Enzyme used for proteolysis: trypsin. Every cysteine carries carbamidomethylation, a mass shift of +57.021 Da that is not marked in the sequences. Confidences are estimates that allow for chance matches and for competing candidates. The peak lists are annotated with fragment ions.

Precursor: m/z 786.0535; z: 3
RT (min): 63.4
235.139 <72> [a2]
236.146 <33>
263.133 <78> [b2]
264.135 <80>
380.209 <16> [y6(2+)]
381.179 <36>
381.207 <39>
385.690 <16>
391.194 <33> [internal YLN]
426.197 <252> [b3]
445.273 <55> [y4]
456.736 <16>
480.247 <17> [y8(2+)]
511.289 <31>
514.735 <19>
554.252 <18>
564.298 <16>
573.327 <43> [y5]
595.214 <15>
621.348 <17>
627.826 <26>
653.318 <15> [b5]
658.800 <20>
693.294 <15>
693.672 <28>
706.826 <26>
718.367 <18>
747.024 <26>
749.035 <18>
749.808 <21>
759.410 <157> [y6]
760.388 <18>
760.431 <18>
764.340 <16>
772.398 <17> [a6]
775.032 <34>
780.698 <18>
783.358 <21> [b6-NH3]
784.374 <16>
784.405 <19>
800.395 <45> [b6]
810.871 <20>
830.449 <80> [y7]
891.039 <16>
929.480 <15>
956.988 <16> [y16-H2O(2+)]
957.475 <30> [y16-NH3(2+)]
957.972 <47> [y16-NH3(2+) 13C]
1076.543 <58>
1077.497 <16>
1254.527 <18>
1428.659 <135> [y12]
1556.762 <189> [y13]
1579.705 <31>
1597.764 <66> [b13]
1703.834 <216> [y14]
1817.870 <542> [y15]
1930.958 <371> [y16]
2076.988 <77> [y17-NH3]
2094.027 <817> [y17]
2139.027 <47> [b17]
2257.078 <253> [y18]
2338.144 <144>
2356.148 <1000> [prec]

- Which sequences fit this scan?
  VYYLNFKPEQDEAWQNLAK
Est. probability: 99%
Also possible: none found

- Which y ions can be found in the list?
  y4, y5, y6, y7, y8, y12, y13, y14, y15, y16, y17 and y18.

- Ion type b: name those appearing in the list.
  b2, b3, b5, b6, b13 and b17.

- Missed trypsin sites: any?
  None present.